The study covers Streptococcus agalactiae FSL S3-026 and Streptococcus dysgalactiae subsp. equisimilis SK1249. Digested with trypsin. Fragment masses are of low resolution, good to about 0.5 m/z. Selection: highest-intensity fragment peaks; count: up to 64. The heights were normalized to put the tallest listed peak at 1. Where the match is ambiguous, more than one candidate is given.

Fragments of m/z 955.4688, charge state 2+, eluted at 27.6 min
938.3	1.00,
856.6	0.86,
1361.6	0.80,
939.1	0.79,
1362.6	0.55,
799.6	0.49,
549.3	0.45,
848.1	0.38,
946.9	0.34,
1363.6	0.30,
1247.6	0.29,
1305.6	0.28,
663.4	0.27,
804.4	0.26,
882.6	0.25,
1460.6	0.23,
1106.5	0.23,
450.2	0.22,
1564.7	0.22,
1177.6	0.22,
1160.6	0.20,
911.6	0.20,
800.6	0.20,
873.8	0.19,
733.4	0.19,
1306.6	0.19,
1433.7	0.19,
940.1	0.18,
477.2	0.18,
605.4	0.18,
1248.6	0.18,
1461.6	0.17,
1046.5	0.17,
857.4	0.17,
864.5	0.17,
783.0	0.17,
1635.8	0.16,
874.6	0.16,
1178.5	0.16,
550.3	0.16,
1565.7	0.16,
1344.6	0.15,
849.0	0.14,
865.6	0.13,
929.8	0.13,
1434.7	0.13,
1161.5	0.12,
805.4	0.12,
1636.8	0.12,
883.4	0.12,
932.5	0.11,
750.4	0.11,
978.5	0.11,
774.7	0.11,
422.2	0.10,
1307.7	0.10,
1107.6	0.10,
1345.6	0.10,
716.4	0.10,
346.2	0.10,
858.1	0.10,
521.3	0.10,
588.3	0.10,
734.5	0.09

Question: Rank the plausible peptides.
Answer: VVNHVNSNNQAQQMAQK - 99%

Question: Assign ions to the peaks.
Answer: 346.2: y3 +AQK, 477.2: y4 +M, 605.4: y5 +Q, 804.4: y7 +AQ, 932.5: y8 +Q, 1046.5: y9 +N, 1160.6: y10 +N, 1247.6: y11 +S, 1361.6: y12 +N, 1460.6: y13 +V, 799.6: y14++ +H, 856.6: y15++ +N, 450.2: b4, 549.3: b5 +V, 663.4: b6 +N, 750.4: b7 +S, 864.5: b8 +N, 978.5: b9 +N, 1106.5: b10 +Q, 1177.6: b11 +A, 1305.6: b12 +Q, 1433.7: b13 +Q, 1564.7: b14 +M, 783.0: b14++, 1635.8: b15 +A, 882.6: b16++ +Q, 588.3: y5-NH3, 716.4: y6-NH3, 422.2: a4, 521.3: a5, 733.4: y6 or b7-NH3, 946.9: precursor-H2O++, 550.3: b5 13C, 805.4: y7 13C, 1107.6: b10 13C, 1161.5: y10 13C, 1178.5: b11 13C, 1248.6: y11 13C, 1306.6: b12 13C, 1362.6: y12 13C, 1434.7: b13 13C, 1461.6: y13 13C, 1565.7: b14 13C, 1636.8: b15 13C

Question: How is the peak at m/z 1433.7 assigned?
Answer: The peak at m/z 1433.7 comes from b13, that is, the first 13 residues (VVNHVNSNNQAQQ), charge 1+.

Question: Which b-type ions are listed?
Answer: b4, b5, b6, b7, b8, b9, b10, b11, b12, b13, b14, b15 and b16.

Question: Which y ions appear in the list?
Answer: y3, y4, y5, y7, y8, y9, y10, y11, y12, y13, y14 and y15.